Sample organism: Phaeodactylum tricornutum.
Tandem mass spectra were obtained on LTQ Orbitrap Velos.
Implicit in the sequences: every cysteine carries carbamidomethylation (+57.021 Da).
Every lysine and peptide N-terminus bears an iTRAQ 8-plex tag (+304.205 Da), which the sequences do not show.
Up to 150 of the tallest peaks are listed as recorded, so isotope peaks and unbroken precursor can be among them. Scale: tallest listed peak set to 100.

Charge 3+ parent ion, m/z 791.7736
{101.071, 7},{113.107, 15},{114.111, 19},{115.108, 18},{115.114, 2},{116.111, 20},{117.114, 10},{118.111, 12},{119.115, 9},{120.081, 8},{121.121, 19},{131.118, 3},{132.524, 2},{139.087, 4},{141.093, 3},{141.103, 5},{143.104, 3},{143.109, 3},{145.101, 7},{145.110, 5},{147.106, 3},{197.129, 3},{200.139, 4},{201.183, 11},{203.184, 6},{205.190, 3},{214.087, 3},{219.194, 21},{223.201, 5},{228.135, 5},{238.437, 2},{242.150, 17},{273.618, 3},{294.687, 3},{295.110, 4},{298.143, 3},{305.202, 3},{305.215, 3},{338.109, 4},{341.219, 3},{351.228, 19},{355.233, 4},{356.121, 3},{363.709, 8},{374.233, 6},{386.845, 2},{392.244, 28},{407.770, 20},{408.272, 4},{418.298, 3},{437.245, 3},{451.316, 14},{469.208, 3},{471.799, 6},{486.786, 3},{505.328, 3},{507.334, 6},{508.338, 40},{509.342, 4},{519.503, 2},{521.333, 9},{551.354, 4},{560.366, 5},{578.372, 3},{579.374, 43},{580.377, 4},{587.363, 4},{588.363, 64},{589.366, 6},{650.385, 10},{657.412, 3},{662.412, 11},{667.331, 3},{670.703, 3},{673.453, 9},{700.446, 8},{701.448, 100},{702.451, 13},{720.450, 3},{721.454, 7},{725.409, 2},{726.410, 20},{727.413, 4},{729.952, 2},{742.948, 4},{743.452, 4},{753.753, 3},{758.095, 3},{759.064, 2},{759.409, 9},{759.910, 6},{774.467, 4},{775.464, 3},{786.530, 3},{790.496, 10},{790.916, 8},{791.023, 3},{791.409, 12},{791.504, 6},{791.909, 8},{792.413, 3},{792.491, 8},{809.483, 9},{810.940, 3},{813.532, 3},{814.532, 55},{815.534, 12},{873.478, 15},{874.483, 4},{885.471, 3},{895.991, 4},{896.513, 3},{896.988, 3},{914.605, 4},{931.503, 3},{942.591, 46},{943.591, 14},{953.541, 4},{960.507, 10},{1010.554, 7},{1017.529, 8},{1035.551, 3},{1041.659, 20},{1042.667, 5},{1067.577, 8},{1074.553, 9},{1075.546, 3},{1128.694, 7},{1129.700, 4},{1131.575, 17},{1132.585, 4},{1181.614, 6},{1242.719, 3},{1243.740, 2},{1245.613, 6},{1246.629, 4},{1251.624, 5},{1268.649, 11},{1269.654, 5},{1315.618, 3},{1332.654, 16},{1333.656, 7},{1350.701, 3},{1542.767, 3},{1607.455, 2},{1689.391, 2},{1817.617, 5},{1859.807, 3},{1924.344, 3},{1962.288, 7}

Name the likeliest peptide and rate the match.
{"SPVIIQVSNGGGSFM[+15.9949]AGK": 0.99}

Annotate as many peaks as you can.
101.071 imm. Q; 113.107 tag reporter; 114.111 tag reporter; 115.108 tag reporter; 115.114 tag reporter; 116.111 tag reporter; 117.114 tag reporter; 118.111 tag reporter; 119.115 tag reporter; 121.121 tag reporter; 197.129 int(PV); 200.139 int(QV-CO); 228.135 int(QV); 242.150 int(IQ); 295.110 int(FM[+15.9949]); 305.215 whole tag; 341.219 int(IQV); 355.233 int(IIQ); 363.709 y4^2+; 392.244 b1; 437.245 y5^2+; 451.316 y1; 508.338 y2; 509.342 y2 13C; 551.354 int(PVIIQ); 560.366 a3; 579.374 y3; 580.377 y3 13C; 588.363 b3; 589.366 b3 13C; 662.412 y4-CH4SO; 673.453 a4; 701.448 b4; 702.451 b4 13C; 726.410 y4; 727.413 y4 13C; 786.530 a5; 809.483 y5-CH4SO; 814.532 b5; 815.534 b5 13C; 873.478 y5; 874.483 y5 13C; 896.513 y6-CH4SO; 914.605 a6; 942.591 b6; 943.591 b6 13C; 953.541 y7-CH4SO; 960.507 y6; 1010.554 y8-CH4SO; 1017.529 y7; 1041.659 b7; 1042.667 b7 13C; 1067.577 y9-CH4SO; 1074.553 y8; 1075.546 y8 13C; 1128.694 b8; 1129.700 b8 13C; 1131.575 y9; 1132.585 y9 13C; 1181.614 y10-CH4SO; 1245.613 y10; 1246.629 y10 13C; 1268.649 y11-CH4SO; 1269.654 y11-CH4SO 13C; 1315.618 y11-NH3; 1332.654 y11; 1333.656 y11 13C

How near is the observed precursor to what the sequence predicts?
With a calculated m/z of 791.7734, the error comes to +0.3 ppm.

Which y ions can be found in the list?
y1, y2, y3, y4, y5, y6, y7, y8, y9, y10 and y11.

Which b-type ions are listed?
b1, b3, b4, b5, b6, b7 and b8.

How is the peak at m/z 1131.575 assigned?
m/z 1131.575 is identified as y9, representing the last 9 residues (GGGSFMAGK), charge 1+.